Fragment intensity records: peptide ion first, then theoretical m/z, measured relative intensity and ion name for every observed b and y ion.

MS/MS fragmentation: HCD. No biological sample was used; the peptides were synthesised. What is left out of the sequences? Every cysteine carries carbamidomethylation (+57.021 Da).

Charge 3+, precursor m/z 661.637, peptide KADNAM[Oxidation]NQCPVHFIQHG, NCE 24
200.139 : 14% = b2
213.098 : 83% = y2
315.166 : 26% = b3
341.157 : 15% = y3
369.688 : 34% = y6++
381.166 : 16% = b7++
445.195 : 32% = b8++
467.748 : 33% = y8++
525.211 : 19% = b9++
547.764 : 14% = y9++
601.309 : 28% = y5
647.282 : 17% = b6
691.801 : 30% = b12++
738.368 : 39% = y6
742.332 : 18% = y12++
821.877 : 29% = b14++
834.872 : 15% = y14++
885.906 : 100% = b15++
889.383 : 16% = b8
892.386 : 18% = y15++
927.904 : 37% = y16++
934.489 : 49% = y8
1049.414 : 17% = b9

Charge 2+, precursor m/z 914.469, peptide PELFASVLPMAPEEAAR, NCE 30
175.119 : 8% = y1
227.103 : 30% = b2
340.187 : 28% = b3
487.255 : 11% = b4
558.292 : 14% = b5
645.324 : 9% = b6
672.331 : 9% = y6
743.368 : 5% = y7
744.393 : 11% = b7
857.477 : 11% = b8
874.409 : 4% = y8
971.461 : 100% = y9
1084.546 : 42% = y10
1085.570 : 16% = b10
1183.614 : 15% = y11
1270.646 : 23% = y12
1341.683 : 15% = y13
1488.752 : 9% = y14

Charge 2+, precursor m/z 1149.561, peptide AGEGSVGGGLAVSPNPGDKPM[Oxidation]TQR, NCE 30
129.066 : 2% = b2
175.119 : 23% = y1
258.108 : 5% = b3
303.178 : 11% = y2
315.130 : 11% = b4
402.162 : 8% = b5
404.225 : 12% = y3
501.230 : 9% = b6
551.261 : 6% = y4
558.252 : 4% = b7
615.273 : 4% = b8
648.313 : 84% = y5
672.295 : 18% = b9
721.856 : 3% = y13++
757.375 : 29% = y14++
776.408 : 100% = y6
785.379 : 31% = b10
813.917 : 5% = y15++
842.428 : 8% = y16++
856.416 : 41% = b11
870.939 : 10% = y17++
891.435 : 7% = y7
899.449 : 31% = y18++
948.457 : 6% = y8
948.983 : 11% = y19++
955.484 : 40% = b12
992.499 : 4% = y20++
1021.010 : 16% = y21++
1042.516 : 26% = b13
1045.510 : 63% = y9
1085.531 : 6% = y22++
1114.042 : 5% = y23++
1159.552 : 7% = y10
1253.612 : 16% = b15
1256.605 : 83% = y11
1343.637 : 94% = y12
1442.706 : 27% = y13
1513.743 : 26% = y14
1522.713 : 9% = b18
1626.827 : 4% = y15
1650.808 : 5% = b19
1683.848 : 4% = y16
1740.870 : 5% = y17
1797.891 : 10% = y18

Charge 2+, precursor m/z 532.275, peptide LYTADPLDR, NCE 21
175.119 : 4% = y1
277.155 : 47% = b2
290.146 : 1% = y2
378.202 : 11% = b3
394.201 : 9% = y7++
449.239 : 5% = b4
475.733 : 8% = y8++
500.283 : 27% = y4
564.266 : 6% = b5
615.310 : 14% = y5
686.347 : 18% = y6
787.394 : 100% = y7
950.458 : 7% = y8

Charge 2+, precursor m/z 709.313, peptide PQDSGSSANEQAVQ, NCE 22
147.076 : 100% = y1
226.119 : 1% = b2
246.145 : 46% = y2
317.182 : 14% = y3
341.146 : 5% = b3
428.178 : 2% = b4
445.241 : 10% = y4
485.199 : 2% = b5
572.231 : 10% = b6
574.283 : 4% = y5
659.263 : 5% = b7
688.326 : 8% = y6
730.300 : 12% = b8
759.363 : 3% = y7
844.343 : 9% = b9
846.395 : 5% = y8
973.386 : 11% = b10
990.449 : 1% = y10
1101.444 : 14% = b11
1172.481 : 48% = b12
1271.550 : 68% = b13

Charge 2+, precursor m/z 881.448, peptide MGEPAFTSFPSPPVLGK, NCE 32
147.113 : 4% = y1
189.069 : 11% = b2
204.134 : 15% = y2
317.218 : 14% = y3
318.112 : 12% = b3
397.742 : 2% = y8++
415.165 : 2% = b4
416.287 : 2% = y4
513.340 : 9% = y5
610.392 : 100% = y6
697.424 : 9% = y7
722.895 : 7% = y14++
734.318 : 3% = b7
794.477 : 72% = y8
821.350 : 2% = b8
941.545 : 21% = y9
968.418 : 2% = b9
1028.578 : 22% = y10
1129.625 : 30% = y11
1152.503 : 1% = b11
1276.694 : 17% = y12
1347.731 : 6% = y13
1444.783 : 7% = y14

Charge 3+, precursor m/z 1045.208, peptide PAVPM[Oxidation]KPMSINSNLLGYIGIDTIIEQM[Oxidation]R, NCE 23
169.097 : 48% = b2
175.119 : 22% = y1
268.166 : 61% = b3
322.154 : 17% = y2
450.213 : 11% = y3
579.255 : 38% = y4
692.340 : 47% = y5
692.342 : 47% = b13++
748.884 : 31% = b14++
805.424 : 22% = y6
805.426 : 22% = b15++
819.432 : 10% = y14++
833.936 : 20% = b16++
906.471 : 33% = y7
915.468 : 29% = b17++
972.010 : 14% = b18++
1021.498 : 51% = y8
1068.558 : 7% = b10
1114.576 : 10% = b21++
1134.582 : 29% = y9
1182.601 : 11% = b11
1191.604 : 100% = y10
1269.633 : 9% = b12
1304.688 : 25% = y11
1342.706 : 8% = b25++
1467.751 : 8% = y12
1524.773 : 38% = y13
1637.857 : 10% = y14

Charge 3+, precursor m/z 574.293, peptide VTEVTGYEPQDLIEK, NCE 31
147.113 : 22% = y1
201.123 : 24% = b2
276.155 : 12% = y2
330.166 : 6% = b3
389.239 : 11% = y3
421.735 : 91% = y7++
429.234 : 3% = b4
502.324 : 11% = y4
587.304 : 12% = b6
617.350 : 26% = y5
696.356 : 12% = y12++
745.409 : 15% = y6
750.367 : 19% = b7
842.462 : 100% = y7
879.409 : 3% = b8
971.504 : 6% = y8
1104.521 : 6% = b10
1134.568 : 3% = y9

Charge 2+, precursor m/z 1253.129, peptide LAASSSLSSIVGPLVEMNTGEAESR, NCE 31
175.119 : 4% = y1
262.151 : 7% = y2
343.198 : 6% = b4
391.194 : 5% = y3
430.230 : 6% = b5
462.231 : 8% = y4
517.262 : 7% = b6
630.346 : 8% = b7
648.295 : 5% = y6
717.378 : 7% = b8
749.342 : 6% = y7
804.410 : 4% = b9
863.385 : 7% = y8
994.426 : 13% = y9
1073.584 : 3% = b12
1123.468 : 23% = y10
1222.537 : 7% = y11
1432.674 : 52% = y13
1489.695 : 100% = y14
1588.764 : 65% = y15
1701.848 : 13% = y16
1788.880 : 11% = y17
1875.912 : 10% = y18

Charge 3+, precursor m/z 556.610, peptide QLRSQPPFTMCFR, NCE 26
175.119 : 7% = y1
242.150 : 8% = b2
307.174 : 7% = b5++
355.701 : 37% = b6++
357.657 : 5% = y5++
404.227 : 26% = b7++
479.717 : 5% = y7++
482.218 : 18% = y3
528.244 : 89% = y8++
613.258 : 15% = y4
613.342 : 100% = b5
710.394 : 17% = b6
714.306 : 69% = y5
861.375 : 33% = y6
958.427 : 52% = y7

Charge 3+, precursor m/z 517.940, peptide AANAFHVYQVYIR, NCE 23
143.081 : 17% = b2
175.119 : 2% = y1
226.137 : 1% = y3++
257.124 : 4% = b3
275.671 : 2% = y4++
288.203 : 3% = y2
328.162 : 2% = b4
339.700 : 1% = y5++
421.232 : 1% = y6++
437.714 : 1% = b8++
501.743 : 3% = b9++
539.296 : 5% = y8++
550.335 : 9% = y4
612.289 : 1% = b6
612.830 : 16% = y9++
648.348 : 20% = y10++
678.393 : 5% = y5
705.370 : 100% = y11++
711.357 : 3% = b7
740.888 : 20% = y12++
841.457 : 5% = y6
874.421 : 2% = b8
940.525 : 3% = y7
1002.479 : 3% = b9
1077.584 : 1% = y8

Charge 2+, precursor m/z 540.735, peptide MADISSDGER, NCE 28
175.119 : 5% = y1
203.085 : 29% = b2
318.112 : 62% = b3
325.641 : 1% = y6++
361.183 : 14% = y3
382.183 : 1% = y7++
431.196 : 7% = b4
476.210 : 6% = y4
518.228 : 3% = b5
563.242 : 28% = y5
650.274 : 100% = y6
763.358 : 28% = y7
878.385 : 68% = y8
949.422 : 31% = y9

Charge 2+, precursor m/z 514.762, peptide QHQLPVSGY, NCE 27
182.081 : 100% = y1
239.103 : 60% = y2
266.125 : 10% = b2
302.664 : 15% = b5++
326.135 : 43% = y3
352.198 : 4% = b6++
394.183 : 14% = b3
395.714 : 3% = b7++
424.225 : 5% = b8++
425.203 : 5% = y4
507.267 : 44% = b4
522.256 : 27% = y5
604.320 : 5% = b5
703.389 : 39% = b6
790.421 : 17% = b7
847.442 : 27% = b8